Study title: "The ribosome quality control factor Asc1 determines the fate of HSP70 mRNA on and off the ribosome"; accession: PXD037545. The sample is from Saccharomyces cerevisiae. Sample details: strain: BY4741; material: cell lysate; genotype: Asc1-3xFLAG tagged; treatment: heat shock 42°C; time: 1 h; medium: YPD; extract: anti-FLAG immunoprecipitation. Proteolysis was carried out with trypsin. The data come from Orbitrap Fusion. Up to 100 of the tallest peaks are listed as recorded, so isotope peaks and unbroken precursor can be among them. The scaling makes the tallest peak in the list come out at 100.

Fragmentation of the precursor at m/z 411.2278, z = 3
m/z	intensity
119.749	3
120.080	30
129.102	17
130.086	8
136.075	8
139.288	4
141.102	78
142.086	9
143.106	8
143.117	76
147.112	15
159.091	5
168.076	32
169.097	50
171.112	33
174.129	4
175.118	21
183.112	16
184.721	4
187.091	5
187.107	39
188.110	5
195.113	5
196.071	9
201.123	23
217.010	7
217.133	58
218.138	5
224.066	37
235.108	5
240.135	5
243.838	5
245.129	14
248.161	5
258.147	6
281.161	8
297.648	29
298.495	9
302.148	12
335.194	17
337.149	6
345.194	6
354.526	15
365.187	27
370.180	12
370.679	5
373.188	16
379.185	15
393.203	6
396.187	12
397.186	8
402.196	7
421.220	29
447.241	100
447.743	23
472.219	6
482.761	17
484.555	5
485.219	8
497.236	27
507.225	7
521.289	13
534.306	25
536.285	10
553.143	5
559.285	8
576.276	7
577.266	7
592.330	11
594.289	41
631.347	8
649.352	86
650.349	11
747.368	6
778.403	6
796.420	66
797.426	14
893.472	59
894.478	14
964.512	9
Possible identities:
1) VAPAPFGAK[Carboxymethyl]STK, 0.75
2) something else, 0.25
Neutral mass: 1230.662 Da
Assigned peaks: y1 147.11, y2 248.16, y3 335.19, y4 521.29, y5 592.33, y6 649.35, y7 796.42, y8 893.47, y8^2 447.24, y9 964.51, y9^2 482.76, y10^3 354.53, b2 171.11, y1-H2O 129.10, y1-NH3 130.09, y6-H2O 631.35, y7-H2O 778.40, a2 143.12, int(APA) 240.14, int(PFG) 302.15, int(APFG) 373.19, int(GAK[Carboxymethyl]S) 402.20, int(PFGAK[Carboxymethyl]) 559.29, imm F 120.08, y8^2+i 447.74, y7+i 797.43, y8+i 894.48